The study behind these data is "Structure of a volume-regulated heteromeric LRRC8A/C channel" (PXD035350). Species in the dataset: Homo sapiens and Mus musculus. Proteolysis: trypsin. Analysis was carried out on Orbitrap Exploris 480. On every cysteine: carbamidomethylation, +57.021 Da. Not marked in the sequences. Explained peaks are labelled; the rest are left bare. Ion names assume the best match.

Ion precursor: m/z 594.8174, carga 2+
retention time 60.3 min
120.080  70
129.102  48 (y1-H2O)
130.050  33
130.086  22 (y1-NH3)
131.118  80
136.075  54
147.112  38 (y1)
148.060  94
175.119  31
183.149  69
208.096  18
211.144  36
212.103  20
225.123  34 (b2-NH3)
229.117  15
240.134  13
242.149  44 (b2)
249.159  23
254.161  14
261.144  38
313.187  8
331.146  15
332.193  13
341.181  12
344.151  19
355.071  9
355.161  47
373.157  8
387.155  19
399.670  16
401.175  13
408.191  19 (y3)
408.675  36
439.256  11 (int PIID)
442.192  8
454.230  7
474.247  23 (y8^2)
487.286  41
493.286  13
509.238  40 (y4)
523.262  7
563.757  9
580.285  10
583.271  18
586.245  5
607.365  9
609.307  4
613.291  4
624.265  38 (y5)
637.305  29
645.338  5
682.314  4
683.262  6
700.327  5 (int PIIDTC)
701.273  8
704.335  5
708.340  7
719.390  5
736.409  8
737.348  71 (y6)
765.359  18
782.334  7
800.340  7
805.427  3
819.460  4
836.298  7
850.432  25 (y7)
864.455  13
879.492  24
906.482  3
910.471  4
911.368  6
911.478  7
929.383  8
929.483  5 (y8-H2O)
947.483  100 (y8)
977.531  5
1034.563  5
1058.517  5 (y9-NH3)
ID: LQPIIDTCTK [confident, 99%]
Modifications: only the fixed ones
Calculated mass: 1187.6220 Da
Mass error: -1.5 ppm
Intensity explained: 31%
Measured neutral mass: 1187.620 Da
Peptide ends: one end was not made by the enzyme